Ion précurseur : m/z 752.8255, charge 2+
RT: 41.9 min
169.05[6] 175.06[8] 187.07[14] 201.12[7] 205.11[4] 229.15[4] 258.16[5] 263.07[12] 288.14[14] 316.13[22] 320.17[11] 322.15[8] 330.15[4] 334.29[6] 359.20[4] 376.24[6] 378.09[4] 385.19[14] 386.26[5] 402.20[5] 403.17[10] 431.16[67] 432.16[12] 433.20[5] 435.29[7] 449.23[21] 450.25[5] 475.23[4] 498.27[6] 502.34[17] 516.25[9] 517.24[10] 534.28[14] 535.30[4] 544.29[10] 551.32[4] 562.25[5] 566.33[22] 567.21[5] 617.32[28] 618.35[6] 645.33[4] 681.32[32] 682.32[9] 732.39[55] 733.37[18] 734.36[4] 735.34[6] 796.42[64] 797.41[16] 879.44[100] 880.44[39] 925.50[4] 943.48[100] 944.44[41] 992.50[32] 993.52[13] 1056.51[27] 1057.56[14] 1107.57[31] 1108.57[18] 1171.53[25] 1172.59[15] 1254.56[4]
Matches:
1. EGFDLFDDMIM[Oxidation]R: 95%
Modifications: oxidation on M11 | Theoretical neutral mass: 1503.6374 Da | Mass error: -0.6 ppm | Cleavages seen: 10 of 11 | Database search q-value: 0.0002 | Precursor neutral mass: 1503.636 Da
Interpreted peaks: 175.06 -> y1 | 322.15 -> y2 | 435.29 -> y3 | 566.33 -> y4 | 681.32 -> y5 | 796.42 -> y6 | 943.48 -> y7 | 1056.51 -> y8 | 1171.53 -> y9 | 187.07 -> b2 | 334.29 -> b3 | 449.23 -> b4 | 562.25 -> b5 | 925.50 -> y7-H2O | 169.05 -> b2-H2O | 316.13 -> b3-H2O | 431.16 -> b4-H2O | 544.29 -> b5-H2O | 534.28 -> a5 | 432.16 -> b4-H2O M+1 | 450.25 -> b4 M+1 | 567.21 -> y4 M+1 | 682.32 -> y5 M+1 | 797.41 -> y6 M+1 | 944.44 -> y7 M+1 | 1057.56 -> y8 M+1 | 1172.59 -> y9 M+1

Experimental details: The sample: organism: enrichment culture (Acetobacterium wieringae and Comamonas sp.); material: cells; medium: H2/bicarbonate minimal medium; treatment: no isoprene; time: 10 days. The digestion used trypsin. Data were collected with HCD fragmentation on Orbitrap Fusion Lumos. Fragment masses are of low resolution, good to about 0.5 m/z.